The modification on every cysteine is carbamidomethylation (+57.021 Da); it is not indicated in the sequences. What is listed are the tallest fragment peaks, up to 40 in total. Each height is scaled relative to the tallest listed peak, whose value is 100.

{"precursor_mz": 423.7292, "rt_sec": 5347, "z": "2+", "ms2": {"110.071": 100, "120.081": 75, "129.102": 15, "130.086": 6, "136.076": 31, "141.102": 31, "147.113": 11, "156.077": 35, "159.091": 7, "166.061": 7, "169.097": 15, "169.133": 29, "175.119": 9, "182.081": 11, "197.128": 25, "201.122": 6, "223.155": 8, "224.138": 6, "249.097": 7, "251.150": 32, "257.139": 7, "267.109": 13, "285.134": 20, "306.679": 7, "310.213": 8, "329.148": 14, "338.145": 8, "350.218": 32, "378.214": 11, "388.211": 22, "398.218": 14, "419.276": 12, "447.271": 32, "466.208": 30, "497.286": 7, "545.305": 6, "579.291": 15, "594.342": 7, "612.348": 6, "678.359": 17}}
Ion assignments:
| m/z | ion |
|---|---|
| 110.07 | imm H |
| 120.08 | imm F |
| 136.08 | imm Y |
| 141.10 | a(2) |
| 169.10 | b(2) |
| 169.13 | internal PV-CO |
| 182.08 | y(1) |
| 197.13 | internal PV |
| 223.16 | internal LH-CO |
| 251.15 | internal LH |
| 257.14 | internal HF-CO |
| 285.13 | internal HF |
| 310.21 | internal PVL |
| 329.15 | y(2) |
| 350.22 | internal VLH |
| 388.21 | y(6)++ |
| 398.22 | internal LHF |
| 447.27 | internal PVLH |
| 466.21 | y(3) |
| 497.29 | internal VLHF |
| 579.29 | y(4) |
| 594.34 | internal PVLHF |
| 678.36 | y(5) |
Rank 1: APVLHFY (99%)
PTMs: none; Chemical formula: C43H59N9O9; Calculated monoisotopic mass: 845.4436 Da; Precursor error: +0.3 ppm; Explained intensity: 77%; Cleavages seen: 6 of 6; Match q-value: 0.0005; Taxon: Mus musculus; Stretches of unproven order: none

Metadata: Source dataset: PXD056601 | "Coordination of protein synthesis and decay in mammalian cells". Species: Mus musculus. The digestion used trypsin. Measured on Orbitrap Exploris 480 (HCD).